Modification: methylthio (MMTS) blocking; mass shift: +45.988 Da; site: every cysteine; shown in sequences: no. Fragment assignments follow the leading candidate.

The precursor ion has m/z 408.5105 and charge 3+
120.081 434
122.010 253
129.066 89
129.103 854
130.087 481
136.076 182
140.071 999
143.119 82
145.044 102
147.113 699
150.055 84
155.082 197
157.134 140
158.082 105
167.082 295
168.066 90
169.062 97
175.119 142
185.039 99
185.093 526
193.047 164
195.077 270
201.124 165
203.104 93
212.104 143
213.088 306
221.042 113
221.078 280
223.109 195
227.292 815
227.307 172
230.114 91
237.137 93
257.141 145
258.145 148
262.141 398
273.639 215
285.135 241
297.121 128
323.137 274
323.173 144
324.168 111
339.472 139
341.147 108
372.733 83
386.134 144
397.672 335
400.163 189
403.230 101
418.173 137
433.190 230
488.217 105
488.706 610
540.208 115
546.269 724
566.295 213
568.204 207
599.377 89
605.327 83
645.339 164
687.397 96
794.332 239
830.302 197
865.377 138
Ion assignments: 147.113 y1 +K | 262.141 y2 +D | 546.269 y4 +HF | 273.639 y4++ | 645.339 y5 +V | 323.173 y5++ | 794.332 y6 +C | 397.672 y6++ | 865.377 y7 +A | 433.190 y7++ | 129.103 y1-H2O | 130.087 y1-NH3 | 488.217 y8-H2O++ | 488.706 y8-NH3++ | 213.088 b2-H2O | 341.147 b3-H2O | 203.104 a2 | 386.134 internal-CVH | 400.163 internal-HFD | 120.081 imm(F)
Best candidate: ETQACVHFDK (confident)
Monoisotopic mass: 1222.5111 Da; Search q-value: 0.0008; Observed mass: 1222.510 Da; Order taken from the database: E1-Q3, H7-F8

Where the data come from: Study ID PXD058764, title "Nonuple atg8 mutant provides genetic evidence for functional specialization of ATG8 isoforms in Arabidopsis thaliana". The sample was taken from Arabidopsis thaliana. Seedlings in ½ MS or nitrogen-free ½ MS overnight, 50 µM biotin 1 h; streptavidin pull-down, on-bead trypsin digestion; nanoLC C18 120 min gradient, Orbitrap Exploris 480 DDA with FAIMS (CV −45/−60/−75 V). Recorded for this sample: strain: Col-0; material: seedlings, 7-day-old; extract: streptavidin pull-down of biotinylated proteins, on-bead trypsin digest. Cleaved with trypsin. Acquisition: HCD on Orbitrap Exploris 480.